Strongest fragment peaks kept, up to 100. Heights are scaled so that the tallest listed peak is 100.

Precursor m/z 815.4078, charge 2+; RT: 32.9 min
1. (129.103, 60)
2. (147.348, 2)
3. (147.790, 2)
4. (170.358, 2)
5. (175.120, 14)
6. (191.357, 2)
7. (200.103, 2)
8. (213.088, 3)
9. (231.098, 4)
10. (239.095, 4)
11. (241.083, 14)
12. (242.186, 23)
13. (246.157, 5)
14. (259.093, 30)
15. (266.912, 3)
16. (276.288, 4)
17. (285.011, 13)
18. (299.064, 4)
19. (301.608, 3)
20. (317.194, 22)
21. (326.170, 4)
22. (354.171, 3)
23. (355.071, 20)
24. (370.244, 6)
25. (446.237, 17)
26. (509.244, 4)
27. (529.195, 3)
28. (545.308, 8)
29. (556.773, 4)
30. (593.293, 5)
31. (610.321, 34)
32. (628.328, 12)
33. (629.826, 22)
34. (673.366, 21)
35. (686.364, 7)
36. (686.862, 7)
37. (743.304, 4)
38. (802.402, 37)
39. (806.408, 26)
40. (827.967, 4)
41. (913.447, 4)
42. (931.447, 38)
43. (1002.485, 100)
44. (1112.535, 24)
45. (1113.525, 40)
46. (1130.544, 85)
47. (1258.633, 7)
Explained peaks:
175.120	y1
200.103	internal QA
231.098	a2
241.083	b2-18
242.186	internal LK
246.157	y2
259.093	b2
317.194	y3
354.171	b3-18
370.244	internal LKQ
446.237	y4
545.308	y5
556.773	y10-18^2
610.321	b5-18
628.328	b5
629.826	y11^2
673.366	y6
686.364	y12^2
686.862	y12^2 isotope
802.402	y7
806.408	precursor-18^2
913.447	y8-18
931.447	y8
1002.485	y9
1112.535	y10-18
1113.525	y10-17
1130.544	y10
1258.633	y11
Peptide: EELKQAEEQVEAAR
ID confidence: 0.99
Formula: C67H112N20O27 | Explained intensity: 81% | Bonds covered: 12 of 13 | Species: Homo sapiens | Order not shown by the fragments: none

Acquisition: This one is from Homo sapiens. The protein sample was treated with trypsin for digestion. Ion dissociation was performed by HCD.